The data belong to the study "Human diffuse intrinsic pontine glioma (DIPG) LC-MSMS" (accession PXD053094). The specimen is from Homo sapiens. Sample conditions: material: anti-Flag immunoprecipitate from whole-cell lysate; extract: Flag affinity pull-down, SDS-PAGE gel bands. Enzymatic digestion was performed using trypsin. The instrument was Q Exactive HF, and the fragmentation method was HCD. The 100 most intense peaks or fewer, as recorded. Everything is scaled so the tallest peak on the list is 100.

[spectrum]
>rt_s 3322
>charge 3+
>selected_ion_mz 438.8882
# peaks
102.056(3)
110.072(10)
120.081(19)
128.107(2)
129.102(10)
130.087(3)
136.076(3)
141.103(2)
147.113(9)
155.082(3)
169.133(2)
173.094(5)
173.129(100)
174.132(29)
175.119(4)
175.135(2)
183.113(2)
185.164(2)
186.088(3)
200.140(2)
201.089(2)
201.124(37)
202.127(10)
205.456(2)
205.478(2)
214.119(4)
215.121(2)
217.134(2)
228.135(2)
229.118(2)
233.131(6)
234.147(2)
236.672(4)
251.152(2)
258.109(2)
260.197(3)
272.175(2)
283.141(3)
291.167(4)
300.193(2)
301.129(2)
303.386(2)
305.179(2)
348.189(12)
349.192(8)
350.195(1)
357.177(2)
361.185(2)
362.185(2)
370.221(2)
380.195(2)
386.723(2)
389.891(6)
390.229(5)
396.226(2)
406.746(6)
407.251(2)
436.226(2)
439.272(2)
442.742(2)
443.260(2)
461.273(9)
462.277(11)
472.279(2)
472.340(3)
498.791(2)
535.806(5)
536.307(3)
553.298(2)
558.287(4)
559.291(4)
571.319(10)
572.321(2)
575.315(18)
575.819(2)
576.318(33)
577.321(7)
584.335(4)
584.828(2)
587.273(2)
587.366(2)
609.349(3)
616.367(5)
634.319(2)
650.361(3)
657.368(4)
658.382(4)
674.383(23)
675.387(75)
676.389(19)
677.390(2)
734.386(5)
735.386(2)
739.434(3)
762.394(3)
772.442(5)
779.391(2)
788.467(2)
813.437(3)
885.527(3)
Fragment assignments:
175.119	y1+ +R
272.175	y2+ +P
609.349	y5+ +HSL
305.179	y5++
813.437	y7+ +GF
442.742	y8++ +A
229.118	b2+ +LD
228.135	y4-NH3++
201.124	a2+
110.072	H immonium
120.081	F immonium
202.127	a2+ M+1
Proposed peptide: LDSDAGFHSLPR
Reliability: confident
Modifications: none | Chemical formula: C57H87N17O19 | Theoretical neutral mass: 1313.6364 Da | Precursor mass error: +4.8 ppm | Intensity explained: 14% | Protein's organism: Homo sapiens | Precursor neutral mass: 1313.643 Da | Stretches of unproven order: L1-D2, S3-D4, G6-F7, H8-L10